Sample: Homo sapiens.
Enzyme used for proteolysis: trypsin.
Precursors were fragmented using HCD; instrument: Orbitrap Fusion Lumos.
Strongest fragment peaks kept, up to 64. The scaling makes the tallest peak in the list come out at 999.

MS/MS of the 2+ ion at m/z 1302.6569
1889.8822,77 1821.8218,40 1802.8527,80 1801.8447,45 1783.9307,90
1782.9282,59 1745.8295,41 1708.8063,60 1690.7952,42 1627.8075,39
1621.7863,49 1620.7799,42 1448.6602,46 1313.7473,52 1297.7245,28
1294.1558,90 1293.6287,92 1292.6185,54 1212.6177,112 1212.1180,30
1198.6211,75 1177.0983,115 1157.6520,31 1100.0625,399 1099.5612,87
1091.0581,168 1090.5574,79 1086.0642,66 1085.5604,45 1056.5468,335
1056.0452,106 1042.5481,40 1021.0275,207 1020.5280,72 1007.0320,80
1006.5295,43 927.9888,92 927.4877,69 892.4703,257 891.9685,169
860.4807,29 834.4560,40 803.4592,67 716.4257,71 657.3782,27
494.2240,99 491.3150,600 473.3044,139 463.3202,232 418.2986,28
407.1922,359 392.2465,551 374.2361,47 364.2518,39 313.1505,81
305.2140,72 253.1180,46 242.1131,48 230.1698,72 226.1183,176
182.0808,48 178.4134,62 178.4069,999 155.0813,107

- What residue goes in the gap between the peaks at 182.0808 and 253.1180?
  The two peaks differ by 71.0372; this matches alanine (A), residue mass 71.0371.

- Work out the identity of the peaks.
  182.0808 (y1 +Y), 253.1180 (y2 +A), 407.1922 (y4 +PG), 494.2240 (y5 +S), 1801.8447 (y17), 392.2465 (b1 +(+304.21)-S), 491.3150 (b2 +V), 716.4257 (b4 +PQ), 803.4592 (b5 +S), 860.4807 (b6 +G), 1157.6520 (b9 +PTV), 1313.7473 (b10 +R), 834.4560 (b13++ +PQE), 1782.9282 (b14 +D), 891.9685 (b14++), 927.4877 (b15++ +A), 1020.5280 (b16++ +W), 1056.0452 (b17++ +A), 1099.5612 (b18++ +S), 1212.1180 (b21++ +PGA), 473.3044 (b2-H2O), 1090.5574 (b18-H2O++), 1091.0581 (b18-NH3++), 364.2518 (a1), 463.3202 (a2), 155.0813 (GP internal), 226.1183 (PQ internal), 242.1131 (SGP internal), 313.1505 (PQS internal), 305.2140 (tag ion), 892.4703 (b14++ isotope), 927.9888 (b15++ isotope), 1783.9307 (b14 isotope), 1802.8527 (y17 isotope)

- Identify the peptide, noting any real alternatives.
  (+304.21)-SVPQSGPTVRPQEDAWASPGAY
Assignment confidence: secure

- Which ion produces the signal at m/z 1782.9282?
  The peak at m/z 1782.9282 is the ion b14, which here means the first 14 residues (SVPQSGPTVRPQED), charge 1+.

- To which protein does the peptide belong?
  BAG family molecular chaperone regulator 4 (BAG4, O95429), residues 228 to 249.

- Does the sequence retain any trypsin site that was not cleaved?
  No missed sites.

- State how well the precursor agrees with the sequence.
  By calculation the m/z is 1302.6543, which means an error of +2.0 ppm.